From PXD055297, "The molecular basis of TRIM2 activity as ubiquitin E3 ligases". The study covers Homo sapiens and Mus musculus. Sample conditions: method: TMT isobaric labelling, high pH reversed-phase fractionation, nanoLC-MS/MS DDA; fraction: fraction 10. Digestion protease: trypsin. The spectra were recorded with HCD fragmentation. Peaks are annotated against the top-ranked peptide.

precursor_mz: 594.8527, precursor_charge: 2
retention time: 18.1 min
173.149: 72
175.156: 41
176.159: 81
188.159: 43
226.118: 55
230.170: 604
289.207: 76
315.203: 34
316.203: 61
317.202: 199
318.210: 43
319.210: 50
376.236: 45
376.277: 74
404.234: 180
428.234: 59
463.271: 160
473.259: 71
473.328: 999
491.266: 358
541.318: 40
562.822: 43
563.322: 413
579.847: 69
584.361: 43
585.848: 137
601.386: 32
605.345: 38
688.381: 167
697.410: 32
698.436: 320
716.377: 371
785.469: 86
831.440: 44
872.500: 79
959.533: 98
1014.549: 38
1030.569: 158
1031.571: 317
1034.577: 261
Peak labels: 226.118: int(PQ), 230.170: tag ion, 289.207: a1, 317.202: b1, 376.236: a2, 376.277: y1, 404.234: b2, 463.271: a3, 473.259: b3-H2O, 473.328: y2, 491.266: b3, 584.361: y3-NH3, 585.848: parent-H2O++, 601.386: y3, 688.381: a5, 698.436: y4, 716.377: b5, 785.469: y5, 872.500: y6
Plausible peptides:
1. [TMT6plex]-SSSPQPK[TMT6plex], probability 99%
Matched intensity: 67%; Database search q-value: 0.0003